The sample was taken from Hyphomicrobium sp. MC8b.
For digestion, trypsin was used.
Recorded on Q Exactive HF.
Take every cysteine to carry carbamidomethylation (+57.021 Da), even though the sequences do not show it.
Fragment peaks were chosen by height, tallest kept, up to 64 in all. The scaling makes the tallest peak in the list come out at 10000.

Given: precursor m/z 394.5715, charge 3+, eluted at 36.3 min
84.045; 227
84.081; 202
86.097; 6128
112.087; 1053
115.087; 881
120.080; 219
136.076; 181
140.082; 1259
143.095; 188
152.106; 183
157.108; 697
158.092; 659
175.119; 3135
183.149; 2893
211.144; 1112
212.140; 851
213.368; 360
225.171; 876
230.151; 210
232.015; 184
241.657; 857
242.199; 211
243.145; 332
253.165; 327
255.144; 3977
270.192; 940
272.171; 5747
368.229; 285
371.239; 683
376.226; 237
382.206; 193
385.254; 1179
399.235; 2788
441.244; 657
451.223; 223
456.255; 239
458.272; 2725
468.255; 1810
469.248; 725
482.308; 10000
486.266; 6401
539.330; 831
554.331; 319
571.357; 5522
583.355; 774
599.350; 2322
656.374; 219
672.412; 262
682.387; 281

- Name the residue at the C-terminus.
  R, that is, arginine.

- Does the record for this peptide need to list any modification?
  Negative.

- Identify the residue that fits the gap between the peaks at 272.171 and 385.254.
  That is a gap of 113.083, so it matches leucine or isoleucine (L/I) (residue mass 113.084).

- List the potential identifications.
  RLESITPLPR
Probability correct: 99%

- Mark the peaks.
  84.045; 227 immonium E-H2O
84.081; 202 unassigned
86.097; 6128 immonium L/I
112.087; 1053 immonium R-NH3
115.087; 881 unassigned
120.080; 219 unassigned
136.076; 181 unassigned
140.082; 1259 unassigned
143.095; 188 unassigned
152.106; 183 unassigned
157.108; 697 y1-H2O
158.092; 659 y1-NH3
175.119; 3135 y1
183.149; 2893 int PL-CO
211.144; 1112 int PL
212.140; 851 unassigned
213.368; 360 unassigned
225.171; 876 unassigned
230.151; 210 unassigned
232.015; 184 unassigned
241.657; 857 y4++
242.199; 211 a2
243.145; 332 unassigned
253.165; 327 b2-NH3
255.144; 3977 y2-NH3
270.192; 940 b2
272.171; 5747 y2
368.229; 285 y3-NH3
371.239; 683 a3
376.226; 237 unassigned
382.206; 193 b3-NH3
385.254; 1179 y3
399.235; 2788 b3
441.244; 657 unassigned
451.223; 223 unassigned
456.255; 239 unassigned
458.272; 2725 a4
468.255; 1810 b4-H2O
469.248; 725 unassigned
482.308; 10000 y4
486.266; 6401 b4
539.330; 831 unassigned
554.331; 319 unassigned
571.357; 5522 a5
583.355; 774 y5
599.350; 2322 b5
656.374; 219 unassigned
672.412; 262 unassigned
682.387; 281 b6-H2O

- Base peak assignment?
  m/z 482.308 is labelled y4, which refers to the last 4 residues (PLPR), charge 1+.

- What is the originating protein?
  Two-component response regulator (HYPDE_37073, N0BF77, Hyphomicrobium denitrificans), residues 87 to 96.

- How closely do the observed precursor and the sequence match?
  Taking 394.5715 as the calculated m/z, the error equals -0.1 ppm.